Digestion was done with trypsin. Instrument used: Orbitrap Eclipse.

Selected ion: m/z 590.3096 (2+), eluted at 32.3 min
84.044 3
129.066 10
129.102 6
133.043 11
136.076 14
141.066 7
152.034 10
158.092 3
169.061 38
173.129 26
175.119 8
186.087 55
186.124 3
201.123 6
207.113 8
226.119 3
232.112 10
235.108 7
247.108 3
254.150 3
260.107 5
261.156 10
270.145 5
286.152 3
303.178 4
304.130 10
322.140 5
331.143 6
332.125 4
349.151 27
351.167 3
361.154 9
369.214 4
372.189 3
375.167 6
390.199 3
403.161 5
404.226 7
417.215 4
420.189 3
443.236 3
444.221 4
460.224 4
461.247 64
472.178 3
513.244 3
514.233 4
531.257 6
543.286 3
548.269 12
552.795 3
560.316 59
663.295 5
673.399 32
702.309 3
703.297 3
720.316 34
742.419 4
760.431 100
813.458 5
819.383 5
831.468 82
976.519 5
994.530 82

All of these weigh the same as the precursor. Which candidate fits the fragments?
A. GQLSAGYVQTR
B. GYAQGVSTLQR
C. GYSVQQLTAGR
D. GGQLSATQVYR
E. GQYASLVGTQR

E
Matched b and y ion counts: 4 for A, 4 for B, 3 for C, 1 for D and 12 for E.

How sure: near certain
Ion assignments:
  84.04 imm. Q-NH3
  136.08 imm. Y
  158.09 a2
  169.06 b2-NH3
  175.12 y1
  186.09 b2
  207.11 internal-YA-CO
  235.11 internal-YA
  286.15 y2-NH3
  303.18 y2
  304.13 internal-YAS-H2O
  322.14 internal-YAS
  331.14 b3-H2O
  332.13 b3-NH3
  349.15 b3
  403.16 b4-NH3
  404.23 y3
  420.19 b4
  443.24 y4-H2O
  444.22 y4-NH3
  461.25 y4
  543.29 y5-NH3
  552.80 y10-H2O^2+
  560.32 y5
  673.40 y6
  742.42 y7-H2O
  760.43 y7
  813.46 y8-H2O
  831.47 y8
  976.52 y9-H2O
  994.53 y9
Apparently also in the isolation window: SLC[+57.0215]VAC[+57.0215]GSNVGDGTENK [z=3] - b2 201.12, y2 261.16, b3 361.15, y3 390.20, b4 460.22, b5 531.26, y5 548.27, y6 663.30, y7 720.32, y8 819.38